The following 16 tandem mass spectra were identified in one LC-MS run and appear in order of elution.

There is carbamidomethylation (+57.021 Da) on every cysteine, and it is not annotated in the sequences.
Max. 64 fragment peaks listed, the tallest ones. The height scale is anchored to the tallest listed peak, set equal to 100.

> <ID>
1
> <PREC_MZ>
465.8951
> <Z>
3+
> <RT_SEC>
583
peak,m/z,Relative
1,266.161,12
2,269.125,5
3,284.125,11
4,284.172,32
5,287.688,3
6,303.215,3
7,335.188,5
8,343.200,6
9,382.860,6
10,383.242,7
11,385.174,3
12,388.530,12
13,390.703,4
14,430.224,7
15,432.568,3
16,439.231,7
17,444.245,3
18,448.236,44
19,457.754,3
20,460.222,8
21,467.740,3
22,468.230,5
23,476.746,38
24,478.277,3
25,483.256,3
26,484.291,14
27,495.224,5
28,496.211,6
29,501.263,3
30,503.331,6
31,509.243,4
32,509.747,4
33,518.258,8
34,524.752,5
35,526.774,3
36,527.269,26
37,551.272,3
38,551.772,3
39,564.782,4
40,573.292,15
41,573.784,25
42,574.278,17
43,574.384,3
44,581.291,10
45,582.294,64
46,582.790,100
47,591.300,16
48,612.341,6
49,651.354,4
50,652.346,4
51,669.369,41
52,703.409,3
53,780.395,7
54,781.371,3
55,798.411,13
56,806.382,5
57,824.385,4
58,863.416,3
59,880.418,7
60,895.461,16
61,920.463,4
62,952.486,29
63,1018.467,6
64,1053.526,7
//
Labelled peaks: 581.291 [y10^2], 460.222 [y8^2], 524.752 [y9^2]
Hits:
#1 AYLECSSAKNPR	90%
PTMs: only the fixed ones; Calculated mass: 1394.6612 Da; Mass error: +1.6 ppm; Share of listed intensity explained: 3%; Backbone bonds with an ion: 3 of 11
Likely interfering peptide: TIQTGPEGQTVHK, 3+, precursor 465.91. Ions: 284.172 [y2], 343.200 [b3], 383.242 [y3], 444.245 [b4], 484.291 [y4], 501.263 [b5], 669.369 [y6], 798.411 [y7], 895.461 [y8], 952.486 [y9], 1053.526 [y10]

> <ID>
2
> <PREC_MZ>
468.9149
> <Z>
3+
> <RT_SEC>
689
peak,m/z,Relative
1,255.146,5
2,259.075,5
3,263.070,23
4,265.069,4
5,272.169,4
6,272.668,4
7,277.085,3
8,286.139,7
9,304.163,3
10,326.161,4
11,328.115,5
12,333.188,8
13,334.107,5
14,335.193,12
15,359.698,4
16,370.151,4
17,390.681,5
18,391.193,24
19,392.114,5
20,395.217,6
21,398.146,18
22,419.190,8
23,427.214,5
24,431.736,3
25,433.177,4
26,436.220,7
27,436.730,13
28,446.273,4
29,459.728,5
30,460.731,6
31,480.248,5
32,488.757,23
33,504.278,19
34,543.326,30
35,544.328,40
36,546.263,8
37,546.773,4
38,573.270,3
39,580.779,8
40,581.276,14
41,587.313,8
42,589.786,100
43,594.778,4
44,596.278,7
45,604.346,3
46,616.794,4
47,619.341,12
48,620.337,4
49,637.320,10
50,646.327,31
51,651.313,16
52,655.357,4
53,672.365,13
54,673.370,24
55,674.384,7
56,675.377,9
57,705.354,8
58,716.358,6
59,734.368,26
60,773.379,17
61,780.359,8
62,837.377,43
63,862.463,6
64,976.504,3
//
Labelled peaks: 589.786 [y11^2], 646.327 [y12^2], 734.368 [y7], 488.757 [y9^2], 581.276 [y11-NH3^2], 619.341 [y6], 335.193 [y3], 637.320 [y12-H2O^2], 580.779 [y11-H2O^2], 716.358 [y7-H2O], 862.463 [y8], 480.248 [y9-NH3^2], 431.736 [y8^2], 976.504 [y9]
Hits:
#1 LLSDNKDGNLSTK	99%
PTMs: none; Calculated mass: 1403.7256 Da; Mass error: -2.0 ppm; Share of listed intensity explained: 35%; Backbone bonds with an ion: 7 of 12
Likely interfering peptide: VGEM[Oxidation]ISER, 2+, precursor 468.73. Ions: 286.139 [b3], 304.163 [y2], 391.193 [y3], 433.177 [b4], 504.278 [y4], 546.263 [b5], 651.313 [y5], 780.359 [y6], 837.377 [y7]

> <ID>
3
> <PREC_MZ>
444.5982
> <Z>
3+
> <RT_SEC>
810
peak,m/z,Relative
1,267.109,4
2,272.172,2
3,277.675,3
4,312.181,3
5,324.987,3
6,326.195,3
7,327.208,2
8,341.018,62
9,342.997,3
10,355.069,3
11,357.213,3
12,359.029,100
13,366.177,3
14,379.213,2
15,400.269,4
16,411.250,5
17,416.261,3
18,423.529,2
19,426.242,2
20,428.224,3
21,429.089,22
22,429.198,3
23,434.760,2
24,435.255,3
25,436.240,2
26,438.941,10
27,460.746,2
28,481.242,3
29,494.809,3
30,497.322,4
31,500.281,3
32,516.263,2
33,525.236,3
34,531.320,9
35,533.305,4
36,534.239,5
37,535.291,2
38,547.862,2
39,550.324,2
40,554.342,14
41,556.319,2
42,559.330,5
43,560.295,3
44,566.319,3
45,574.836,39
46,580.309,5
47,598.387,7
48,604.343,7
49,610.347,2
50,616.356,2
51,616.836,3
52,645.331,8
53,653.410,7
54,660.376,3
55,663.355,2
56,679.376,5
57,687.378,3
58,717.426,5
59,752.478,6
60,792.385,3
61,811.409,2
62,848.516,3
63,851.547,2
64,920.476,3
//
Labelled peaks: 554.342 [y5], 653.410 [y6], 752.478 [y7], 559.330 [y10^2], 679.376 [b6], 580.309 [b5], 497.322 [y4], 400.269 [y3], 481.242 [b4], 277.675 [y5^2], 494.809 [y9^2], 851.547 [y8], 327.208 [y6^2], 550.324 [y10-H2O^2]
Hits:
#1 TLEHVVVGPPRK	90%
PTMs: none; Calculated mass: 1330.7721 Da; Mass error: +0.5 ppm; Share of listed intensity explained: 14%; Backbone bonds with an ion: 8 of 11

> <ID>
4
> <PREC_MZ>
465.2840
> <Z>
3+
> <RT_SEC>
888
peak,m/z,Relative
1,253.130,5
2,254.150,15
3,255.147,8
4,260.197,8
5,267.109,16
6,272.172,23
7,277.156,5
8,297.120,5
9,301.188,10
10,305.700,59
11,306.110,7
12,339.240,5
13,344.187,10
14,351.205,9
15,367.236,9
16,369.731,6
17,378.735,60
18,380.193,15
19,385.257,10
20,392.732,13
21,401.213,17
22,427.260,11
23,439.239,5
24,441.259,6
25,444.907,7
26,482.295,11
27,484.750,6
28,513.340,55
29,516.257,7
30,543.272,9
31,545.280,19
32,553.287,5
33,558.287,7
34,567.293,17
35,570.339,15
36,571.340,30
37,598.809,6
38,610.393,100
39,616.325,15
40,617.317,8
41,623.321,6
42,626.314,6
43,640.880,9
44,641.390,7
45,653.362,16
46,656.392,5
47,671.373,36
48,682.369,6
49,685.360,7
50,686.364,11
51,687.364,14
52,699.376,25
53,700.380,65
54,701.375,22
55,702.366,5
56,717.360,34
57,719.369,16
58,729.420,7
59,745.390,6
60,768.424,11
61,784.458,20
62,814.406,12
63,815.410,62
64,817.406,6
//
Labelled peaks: 610.393 [y6], 305.700 [y6^2], 513.340 [y5], 671.373 [b6], 784.458 [b7], 653.362 [b6-H2O], 254.150 [int PGV], 392.732 [b7^2], 351.205 [int PPGV], 640.880 [y12^2], 367.236 [int PGVI], 260.197 [y2], 441.259 [b8^2]
Hits:
#1 IKKGDELPPGVIK	90%
PTMs: none; Calculated mass: 1392.8341 Da; Mass error: -2.8 ppm; Share of listed intensity explained: 33%; Backbone bonds with an ion: 5 of 12

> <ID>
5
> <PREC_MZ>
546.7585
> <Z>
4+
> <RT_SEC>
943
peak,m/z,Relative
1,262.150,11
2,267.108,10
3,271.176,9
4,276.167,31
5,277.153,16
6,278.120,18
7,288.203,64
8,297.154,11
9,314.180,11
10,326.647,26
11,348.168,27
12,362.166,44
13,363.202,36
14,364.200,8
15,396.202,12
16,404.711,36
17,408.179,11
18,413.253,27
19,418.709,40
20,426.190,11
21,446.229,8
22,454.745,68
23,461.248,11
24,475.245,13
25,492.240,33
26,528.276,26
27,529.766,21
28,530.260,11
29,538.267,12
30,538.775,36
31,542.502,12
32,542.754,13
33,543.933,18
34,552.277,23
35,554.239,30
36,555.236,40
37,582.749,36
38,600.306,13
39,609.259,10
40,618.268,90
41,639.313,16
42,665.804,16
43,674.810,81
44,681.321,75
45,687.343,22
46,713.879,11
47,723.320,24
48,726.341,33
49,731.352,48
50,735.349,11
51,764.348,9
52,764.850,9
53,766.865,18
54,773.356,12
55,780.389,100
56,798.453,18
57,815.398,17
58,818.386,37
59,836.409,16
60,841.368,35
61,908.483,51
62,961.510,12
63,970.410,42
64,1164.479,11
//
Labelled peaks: 618.268 [y11^2], 674.810 [y12^2], 731.352 [y13^2], 362.166 [b6^2], 970.410 [y8], 555.236 [b4], 418.709 [b7^2], 582.749 [y10^2], 363.202 [y3], 841.368 [y7], 492.240 [y4], 726.341 [y6], 554.239 [y9^2], 326.647 [b5^2], 723.320 [b6], 766.865 [y14^2], 278.120 [b4^2], 543.933 [y15^3], 815.398 [y15^2], 836.409 [b7], 665.804 [y12-H2O^2], 639.313 [y5], 475.245 [b8^2], 542.754 [precursor-NH3^4+i], 542.502 [precursor-NH3^4], 773.356 [b14^2], 408.179 [b3-H2O], 262.150 [y2], 1164.479 [y10], 426.190 [b3], 267.108 [int HE], 609.259 [y11-H2O^2], 764.850 [b14-NH3^2], 764.348 [b14-H2O^2]
Hits:
#1 CKHEPALLAGHEDSFETSR	99%
PTMs: only the fixed ones; Calculated mass: 2183.0066 Da; Mass error: -0.8 ppm; Share of listed intensity explained: 52%; Backbone bonds with an ion: 15 of 18

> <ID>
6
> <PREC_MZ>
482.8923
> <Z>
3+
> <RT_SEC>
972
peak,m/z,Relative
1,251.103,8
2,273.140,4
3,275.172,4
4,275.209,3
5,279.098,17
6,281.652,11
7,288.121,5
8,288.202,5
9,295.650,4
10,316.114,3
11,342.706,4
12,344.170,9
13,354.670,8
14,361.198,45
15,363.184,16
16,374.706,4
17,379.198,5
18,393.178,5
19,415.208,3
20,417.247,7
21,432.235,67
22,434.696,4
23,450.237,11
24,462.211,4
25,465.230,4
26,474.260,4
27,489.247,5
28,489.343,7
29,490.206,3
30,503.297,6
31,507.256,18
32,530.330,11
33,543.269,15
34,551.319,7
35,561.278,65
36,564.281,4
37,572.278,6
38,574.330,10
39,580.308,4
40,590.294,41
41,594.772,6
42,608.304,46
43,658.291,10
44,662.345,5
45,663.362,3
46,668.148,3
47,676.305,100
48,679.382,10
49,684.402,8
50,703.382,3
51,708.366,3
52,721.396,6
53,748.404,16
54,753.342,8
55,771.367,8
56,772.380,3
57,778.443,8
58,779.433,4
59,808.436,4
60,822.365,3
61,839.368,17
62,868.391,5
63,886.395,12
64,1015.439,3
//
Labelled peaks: 676.305 [y5], 432.235 [y3], 561.278 [y4], 608.304 [b6], 361.198 [y2], 590.294 [b6-H2O], 507.256 [b5], 279.098 [int YD], 839.368 [y6], 543.269 [y4-H2O], 886.395 [b8], 450.237 [b4], 658.291 [y5-H2O], 344.170 [y2-NH3], 251.103 [int SY], 771.367 [b7], 393.178 [int YAGT], 868.391 [b8-H2O], 489.247 [b5-H2O], 379.198 [b3], 434.696 [b8-H2O^2], 580.308 [a6], 295.650 [b6-H2O^2], 415.208 [y3-NH3], 1015.439 [b9], 316.114 [int DEA]
Hits:
#1 KSYAGTYDEAWR	99%
PTMs: none; Calculated mass: 1445.6575 Da; Mass error: -1.7 ppm; Share of listed intensity explained: 70%; Backbone bonds with an ion: 8 of 11

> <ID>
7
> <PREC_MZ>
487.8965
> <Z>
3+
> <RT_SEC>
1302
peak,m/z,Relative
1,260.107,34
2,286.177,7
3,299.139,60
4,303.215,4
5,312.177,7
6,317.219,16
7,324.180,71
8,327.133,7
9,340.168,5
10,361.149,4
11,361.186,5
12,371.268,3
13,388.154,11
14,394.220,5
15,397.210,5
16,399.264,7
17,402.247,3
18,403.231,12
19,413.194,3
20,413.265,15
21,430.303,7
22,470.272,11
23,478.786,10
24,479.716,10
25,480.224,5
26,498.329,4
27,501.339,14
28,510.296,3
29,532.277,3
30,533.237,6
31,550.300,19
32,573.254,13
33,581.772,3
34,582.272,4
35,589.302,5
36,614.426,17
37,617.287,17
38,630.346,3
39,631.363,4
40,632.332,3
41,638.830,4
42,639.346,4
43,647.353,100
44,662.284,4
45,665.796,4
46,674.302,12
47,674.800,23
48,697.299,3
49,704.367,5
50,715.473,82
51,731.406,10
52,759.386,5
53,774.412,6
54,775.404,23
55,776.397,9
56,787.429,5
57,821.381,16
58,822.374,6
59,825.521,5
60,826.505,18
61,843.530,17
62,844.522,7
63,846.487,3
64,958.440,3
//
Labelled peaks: 674.800 [y12^2], 617.287 [y11^2], 821.381 [y7], 573.254 [y5], 674.302 [y6], 479.716 [y8^2], 361.186 [y3], 665.796 [y12-H2O^2], 582.272 [y10^2+i], 958.440 [y8], 581.772 [y10^2]
Hits:
#1 LDAGFHFTPDEGR	90%
PTMs: none; Calculated mass: 1460.6684 Da; Mass error: -0.5 ppm; Share of listed intensity explained: 13%; Backbone bonds with an ion: 8 of 12

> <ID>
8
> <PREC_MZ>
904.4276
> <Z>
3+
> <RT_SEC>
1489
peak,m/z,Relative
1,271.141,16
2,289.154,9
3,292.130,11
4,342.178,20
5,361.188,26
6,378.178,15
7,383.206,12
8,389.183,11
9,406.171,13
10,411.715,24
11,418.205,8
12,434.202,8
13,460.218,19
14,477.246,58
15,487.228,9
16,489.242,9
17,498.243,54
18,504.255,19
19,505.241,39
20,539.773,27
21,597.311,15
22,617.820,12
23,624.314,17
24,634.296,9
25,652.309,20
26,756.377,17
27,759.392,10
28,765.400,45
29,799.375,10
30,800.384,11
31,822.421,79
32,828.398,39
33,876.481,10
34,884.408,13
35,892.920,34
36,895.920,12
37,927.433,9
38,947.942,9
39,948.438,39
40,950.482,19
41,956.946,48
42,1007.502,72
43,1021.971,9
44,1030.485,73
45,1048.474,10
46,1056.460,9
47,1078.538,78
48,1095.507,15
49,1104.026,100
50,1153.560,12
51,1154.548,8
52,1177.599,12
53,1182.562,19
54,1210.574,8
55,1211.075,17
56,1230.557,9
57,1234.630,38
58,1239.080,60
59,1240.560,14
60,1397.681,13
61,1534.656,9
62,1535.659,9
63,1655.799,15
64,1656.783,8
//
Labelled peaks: 1104.026 [y21^2], 822.421 [y8], 1078.538 [y11], 1030.485 [y20^2], 1007.502 [y10], 1239.080 [y25^2], 477.246 [a6], 498.243 [y4], 956.946 [y19^2], 765.400 [y7], 828.398 [y17^2], 505.241 [b6], 948.438 [y19-NH3^2], 1234.630 [y13], 892.920 [y18^2], 539.773 [y11^2], 361.188 [y3], 411.715 [y8^2], 652.309 [b7], 950.482 [y9], 504.255 [y10^2], 1211.075 [y24^2+i], 624.314 [a7], 756.377 [y15^2], 271.141 [int GGGV], 597.311 [y5], 1655.799 [y17], 378.178 [a5], 1397.681 [y14], 884.408 [y18-NH3^2], 406.171 [b5], 1153.560 [y22^2], 383.206 [y7^2], 1177.599 [y12], 617.820 [y13^2], 292.130 [b3], 799.375 [b8], 487.228 [b6-H2O], 947.942 [y19-H2O^2], 1021.971 [y20-NH3^2], 1230.557 [y25-NH3^2], 1535.659 [b15+i], 927.433 [b9], 634.296 [b7-H2O], 1534.656 [b15], 434.202 [int NYGV], 1210.574 [y24^2]
Hits:
#1 AYGGGVFFQEGSNYGVAGQGPAVHDAR	99%
PTMs: none; Calculated mass: 2710.2524 Da; Mass error: +3.1 ppm; Share of listed intensity explained: 87%; Backbone bonds with an ion: 20 of 26

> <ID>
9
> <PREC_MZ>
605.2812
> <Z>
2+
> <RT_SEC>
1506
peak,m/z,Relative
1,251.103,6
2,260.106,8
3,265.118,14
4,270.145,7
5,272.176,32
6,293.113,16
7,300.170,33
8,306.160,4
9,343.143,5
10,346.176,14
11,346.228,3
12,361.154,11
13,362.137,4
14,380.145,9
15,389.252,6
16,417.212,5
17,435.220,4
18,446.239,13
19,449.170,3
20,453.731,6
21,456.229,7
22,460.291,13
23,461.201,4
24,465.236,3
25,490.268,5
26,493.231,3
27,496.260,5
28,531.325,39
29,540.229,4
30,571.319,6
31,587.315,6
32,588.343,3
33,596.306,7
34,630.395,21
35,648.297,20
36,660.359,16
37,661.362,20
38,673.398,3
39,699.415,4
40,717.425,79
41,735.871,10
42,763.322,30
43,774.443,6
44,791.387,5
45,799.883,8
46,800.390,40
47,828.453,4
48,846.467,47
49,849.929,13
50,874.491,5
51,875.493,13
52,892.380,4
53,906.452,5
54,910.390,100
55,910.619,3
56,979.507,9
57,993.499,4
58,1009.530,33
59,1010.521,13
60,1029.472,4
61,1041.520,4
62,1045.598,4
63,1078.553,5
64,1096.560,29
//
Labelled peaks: 910.390 [y8], 300.170 [b2], 272.176 [a2], 763.322 [y7], 648.297 [y6], 446.239 [y4], 892.380 [y8-H2O], 540.229 [y9-NH3^2]
Hits:
#1 LWFDSDAEAR	90%
PTMs: none; Calculated mass: 1208.5462 Da; Mass error: +1.4 ppm; Share of listed intensity explained: 27%; Backbone bonds with an ion: 4 of 9

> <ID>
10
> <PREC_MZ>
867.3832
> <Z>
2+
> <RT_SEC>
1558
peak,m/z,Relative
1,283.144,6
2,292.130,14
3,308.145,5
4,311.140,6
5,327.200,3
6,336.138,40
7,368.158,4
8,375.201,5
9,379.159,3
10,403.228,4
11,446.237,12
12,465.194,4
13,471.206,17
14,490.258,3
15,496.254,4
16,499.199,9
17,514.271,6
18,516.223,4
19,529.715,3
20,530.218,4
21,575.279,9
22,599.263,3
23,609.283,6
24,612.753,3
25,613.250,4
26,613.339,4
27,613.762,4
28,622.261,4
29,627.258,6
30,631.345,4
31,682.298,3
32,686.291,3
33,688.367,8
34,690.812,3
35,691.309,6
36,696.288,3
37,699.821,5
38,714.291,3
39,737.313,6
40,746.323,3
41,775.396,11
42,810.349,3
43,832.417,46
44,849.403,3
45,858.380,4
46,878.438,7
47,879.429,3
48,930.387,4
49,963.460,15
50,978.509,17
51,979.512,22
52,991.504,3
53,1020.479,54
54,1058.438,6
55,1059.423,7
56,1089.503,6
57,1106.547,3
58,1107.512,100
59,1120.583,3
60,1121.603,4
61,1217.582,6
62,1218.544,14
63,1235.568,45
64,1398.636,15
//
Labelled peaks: 1107.512 [y11], 1020.479 [y10], 832.417 [y8], 1235.568 [y12], 336.138 [b3], 471.206 [a4], 1398.636 [y13], 963.460 [y9], 1218.544 [y12-NH3], 292.130 [int YQ], 446.237 [y4], 775.396 [y7], 499.199 [b4], 575.279 [y5], 688.367 [y6], 627.258 [b5], 691.309 [y13-NH3^2], 1089.503 [y11-H2O], 283.144 [int FY-CO], 609.283 [y12-H2O^2], 311.140 [int FY], 699.821 [y13^2], 308.145 [a3], 375.201 [y3], 858.380 [precursor-H2O^2], 368.158 [int GFY], 696.288 [b6-H2O], 690.812 [y13-H2O^2], 599.263 [a5], 714.291 [b6], 379.159 [int YQS]
Hits:
#1 MGFYQSGMGSLEAEAR	99%
PTMs: none; Calculated mass: 1732.7549 Da; Mass error: -1.8 ppm; Share of listed intensity explained: 75%; Backbone bonds with an ion: 11 of 15

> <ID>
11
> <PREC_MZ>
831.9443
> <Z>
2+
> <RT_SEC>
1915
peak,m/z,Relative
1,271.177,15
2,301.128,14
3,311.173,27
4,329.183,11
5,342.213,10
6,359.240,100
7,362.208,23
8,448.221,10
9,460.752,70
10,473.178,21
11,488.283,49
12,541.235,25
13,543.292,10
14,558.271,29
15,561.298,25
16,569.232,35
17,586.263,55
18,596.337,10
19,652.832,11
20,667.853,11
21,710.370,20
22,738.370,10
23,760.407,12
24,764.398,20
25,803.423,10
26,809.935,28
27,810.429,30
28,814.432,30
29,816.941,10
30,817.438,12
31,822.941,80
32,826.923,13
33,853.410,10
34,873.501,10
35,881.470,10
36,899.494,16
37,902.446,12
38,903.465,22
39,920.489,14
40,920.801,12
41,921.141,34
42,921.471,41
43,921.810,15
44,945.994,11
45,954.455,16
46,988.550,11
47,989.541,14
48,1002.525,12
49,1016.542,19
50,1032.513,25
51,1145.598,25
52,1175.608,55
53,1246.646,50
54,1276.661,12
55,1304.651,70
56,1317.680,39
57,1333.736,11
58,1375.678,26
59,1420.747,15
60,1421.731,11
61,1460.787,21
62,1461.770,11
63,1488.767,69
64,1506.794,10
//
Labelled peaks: 359.240 [y3], 822.941 [precursor-H2O^2], 1304.651 [b12], 460.752 [y7^2], 1488.767 [b14], 1175.608 [b11], 1246.646 [y10-NH3], 488.283 [y4], 1317.680 [y11-NH3], 311.173 [b4-H2O], 1375.678 [b13], 1032.513 [y8-NH3], 1145.598 [y9-NH3], 903.465 [y7-NH3], 764.398 [y6], 899.494 [b9], 271.177 [y2-NH3], 920.489 [y7], 1276.661 [a12], 329.183 [b4], 667.853 [y11^2], 652.832 [b12^2], 596.337 [b7-H2O], 881.470 [b9-H2O], 803.423 [y14^2], 342.213 [y3-NH3]
Hits:
#1 GASLATLERFEEALR	99%
PTMs: none; Calculated mass: 1661.8737 Da; Mass error: +0.2 ppm; Share of listed intensity explained: 55%; Backbone bonds with an ion: 8 of 14

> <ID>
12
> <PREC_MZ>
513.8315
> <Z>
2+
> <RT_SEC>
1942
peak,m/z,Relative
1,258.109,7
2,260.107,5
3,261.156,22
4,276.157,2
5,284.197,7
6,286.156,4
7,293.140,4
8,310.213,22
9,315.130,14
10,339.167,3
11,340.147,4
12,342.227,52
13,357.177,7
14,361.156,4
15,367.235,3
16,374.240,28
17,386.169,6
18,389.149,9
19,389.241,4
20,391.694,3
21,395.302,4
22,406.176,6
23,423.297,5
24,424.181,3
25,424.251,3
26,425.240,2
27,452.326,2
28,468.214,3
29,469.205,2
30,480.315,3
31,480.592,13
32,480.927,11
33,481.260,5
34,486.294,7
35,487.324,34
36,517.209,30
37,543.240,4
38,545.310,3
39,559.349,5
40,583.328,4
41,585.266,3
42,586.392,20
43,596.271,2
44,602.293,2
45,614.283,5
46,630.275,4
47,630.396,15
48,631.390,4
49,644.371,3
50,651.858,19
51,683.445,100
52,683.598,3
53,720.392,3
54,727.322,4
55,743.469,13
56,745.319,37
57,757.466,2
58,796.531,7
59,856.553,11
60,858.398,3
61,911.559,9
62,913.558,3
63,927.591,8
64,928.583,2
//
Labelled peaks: 743.469 [y7], 856.553 [y8], 927.591 [y9], 284.197 [b3], 559.349 [y5], 389.241 [y3], 276.157 [y2]
Hits:
#1 VALLAAVLEK	90%
PTMs: none; Calculated mass: 1025.6485 Da; Mass error: -0.0 ppm; Share of listed intensity explained: 8%; Backbone bonds with an ion: 6 of 9
Likely interfering peptide: MAGEQIDIPVIIGGK, 3+, precursor 514.29. Ions: 260.107 [b3], 261.156 [y3], 374.240 [y4], 389.149 [b4], 487.324 [y5], 517.209 [b5], 586.392 [y6], 683.445 [y7], 745.319 [b7], 796.531 [y8], 911.559 [y9]

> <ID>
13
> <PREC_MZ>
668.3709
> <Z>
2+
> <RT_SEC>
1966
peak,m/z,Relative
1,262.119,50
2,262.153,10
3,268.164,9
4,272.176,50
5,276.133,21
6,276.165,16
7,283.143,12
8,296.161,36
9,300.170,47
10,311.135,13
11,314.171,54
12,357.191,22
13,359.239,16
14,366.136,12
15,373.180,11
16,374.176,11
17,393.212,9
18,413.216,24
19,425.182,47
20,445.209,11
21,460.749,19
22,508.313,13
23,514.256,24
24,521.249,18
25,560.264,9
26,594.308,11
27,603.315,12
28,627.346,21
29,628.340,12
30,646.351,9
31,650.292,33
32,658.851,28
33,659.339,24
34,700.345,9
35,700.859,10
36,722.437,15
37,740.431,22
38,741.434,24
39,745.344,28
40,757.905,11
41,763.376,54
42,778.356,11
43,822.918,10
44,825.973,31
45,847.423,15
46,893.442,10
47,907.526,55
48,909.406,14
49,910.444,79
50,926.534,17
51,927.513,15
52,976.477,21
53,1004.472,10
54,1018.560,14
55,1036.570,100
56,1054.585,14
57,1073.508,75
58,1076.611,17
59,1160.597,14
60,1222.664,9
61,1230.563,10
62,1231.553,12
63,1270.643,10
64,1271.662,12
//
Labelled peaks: 1036.570 [y9], 907.526 [y8], 272.176 [a2], 300.170 [b2], 722.437 [y6], 1018.560 [y9-H2O], 508.313 [y4], 603.315 [y10-NH3^2]
Hits:
#1 LWEGQTLFTLK	99%
PTMs: none; Calculated mass: 1334.7234 Da; Mass error: +2.8 ppm; Share of listed intensity explained: 21%; Backbone bonds with an ion: 4 of 10
Likely interfering peptide: NFYFLEMNTR, 2+, precursor 667.81. Ions: 262.119 [b2], 276.165 [y2], 425.182 [b3], 521.249 [y4], 650.292 [y5], 763.376 [y6], 910.444 [y7], 1073.508 [y8]

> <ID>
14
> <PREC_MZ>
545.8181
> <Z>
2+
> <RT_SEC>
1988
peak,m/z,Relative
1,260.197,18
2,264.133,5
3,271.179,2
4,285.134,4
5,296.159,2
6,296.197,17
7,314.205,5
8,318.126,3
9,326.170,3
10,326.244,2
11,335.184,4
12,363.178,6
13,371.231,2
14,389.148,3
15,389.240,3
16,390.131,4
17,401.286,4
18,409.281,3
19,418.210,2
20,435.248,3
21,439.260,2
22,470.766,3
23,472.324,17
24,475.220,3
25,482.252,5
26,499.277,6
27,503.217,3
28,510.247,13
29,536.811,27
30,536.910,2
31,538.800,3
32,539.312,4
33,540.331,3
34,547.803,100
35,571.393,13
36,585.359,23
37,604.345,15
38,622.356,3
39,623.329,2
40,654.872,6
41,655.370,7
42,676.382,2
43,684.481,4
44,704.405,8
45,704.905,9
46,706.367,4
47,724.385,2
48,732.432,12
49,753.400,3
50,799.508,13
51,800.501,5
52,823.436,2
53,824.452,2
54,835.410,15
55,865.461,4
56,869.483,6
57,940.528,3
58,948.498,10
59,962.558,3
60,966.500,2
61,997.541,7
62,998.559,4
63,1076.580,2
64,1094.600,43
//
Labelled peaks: 536.811 [precursor-H2O^2], 472.324 [y4], 571.393 [y5], 799.508 [y7], 264.133 [a2], 390.131 [b3-NH3], 684.481 [y6], 401.286 [y3], 389.148 [b3-H2O], 962.558 [y8], 503.217 [b4-NH3], 271.179 [y2-NH3]
Hits:
#1 QYDLVALLR	99%
PTMs: none; Calculated mass: 1089.6182 Da; Mass error: +3.1 ppm; Share of listed intensity explained: 19%; Backbone bonds with an ion: 6 of 8
Likely interfering peptide: LLVTLPGAHFPVELK, 3+, precursor 545.33. Ions: 260.197 [y2], 326.244 [b3], 389.240 [y3], 585.359 [y5], 732.432 [y6], 869.483 [y7], 940.528 [y8], 997.541 [y9], 1094.600 [y10]

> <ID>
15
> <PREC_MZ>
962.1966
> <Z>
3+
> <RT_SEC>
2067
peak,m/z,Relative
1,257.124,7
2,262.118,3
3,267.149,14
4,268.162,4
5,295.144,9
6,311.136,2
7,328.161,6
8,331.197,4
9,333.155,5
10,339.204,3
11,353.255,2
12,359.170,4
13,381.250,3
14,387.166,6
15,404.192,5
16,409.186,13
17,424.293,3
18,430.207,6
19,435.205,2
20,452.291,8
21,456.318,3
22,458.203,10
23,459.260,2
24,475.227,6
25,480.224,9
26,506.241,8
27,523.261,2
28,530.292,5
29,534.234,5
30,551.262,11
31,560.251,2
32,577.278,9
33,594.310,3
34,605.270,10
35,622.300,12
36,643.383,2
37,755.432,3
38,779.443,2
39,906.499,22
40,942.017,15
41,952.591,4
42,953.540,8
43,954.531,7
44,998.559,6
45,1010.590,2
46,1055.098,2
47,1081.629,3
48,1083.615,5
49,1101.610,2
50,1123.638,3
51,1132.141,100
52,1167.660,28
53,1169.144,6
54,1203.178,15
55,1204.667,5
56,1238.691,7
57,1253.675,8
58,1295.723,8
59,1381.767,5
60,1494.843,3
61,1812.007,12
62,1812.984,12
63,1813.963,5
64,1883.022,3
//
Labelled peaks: 1132.141 [y23^2], 1167.660 [y24^2], 906.499 [y18^2], 942.017 [y19^2], 1203.178 [y25^2], 267.149 [a2], 409.186 [b3], 1812.007 [y18], 622.300 [b6], 551.262 [b5], 605.270 [b6-NH3], 295.144 [b2], 480.224 [b4], 1253.675 [y13], 1295.723 [y27^2], 257.124 [int NAA], 1238.691 [y26^2], 1169.144 [b23-H2O^2], 998.559 [y20^2], 328.161 [int NAAA], 404.192 [int FNAA], 333.155 [int FNA], 534.234 [b5-NH3], 1381.767 [y14], 530.292 [y6], 1083.615 [y22^2], 1204.667 [b24-H2O^2], 952.591 [y10], 331.197 [y3], 1883.022 [y19], 381.250 [int PGLI], 262.118 [int FN], 339.204 [int APGL], 1123.638 [y23-NH3^2], 1081.629 [y11], 1494.843 [y15], 643.383 [y7], 459.260 [y5], 1055.098 [y21^2]
Hits:
#1 FFNAAAPGLIAPGYLKGDEPVIIAGASPK	90%
PTMs: none; Calculated mass: 2883.5535 Da; Mass error: +5.0 ppm; Share of listed intensity explained: 76%; Backbone bonds with an ion: 19 of 28

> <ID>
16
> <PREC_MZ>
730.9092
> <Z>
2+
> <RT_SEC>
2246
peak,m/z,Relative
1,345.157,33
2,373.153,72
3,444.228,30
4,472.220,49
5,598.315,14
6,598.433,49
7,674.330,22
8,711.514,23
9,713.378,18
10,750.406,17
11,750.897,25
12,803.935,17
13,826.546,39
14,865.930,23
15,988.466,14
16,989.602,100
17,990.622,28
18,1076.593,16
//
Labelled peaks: 989.602 [y8], 373.153 [b3], 472.220 [b4], 598.433 [y5], 826.546 [y7], 345.157 [a3], 444.228 [a4], 711.514 [y6]
Hits:
#1 [Gln->pyro-Glu]-QNFVYDIPKLLK	90%
PTMs: cyclisation to pyroglutamate on the N-terminus; Calculated mass: 1459.8075 Da; Mass error: -2.5 ppm; Share of listed intensity explained: 67%; Backbone bonds with an ion: 5 of 11

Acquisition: The sample was sourced from Myxococcus xanthus DK 1622. The proteins underwent trypsin digestion. Spectra from Orbitrap Exploris 480, fragmentation method HCD.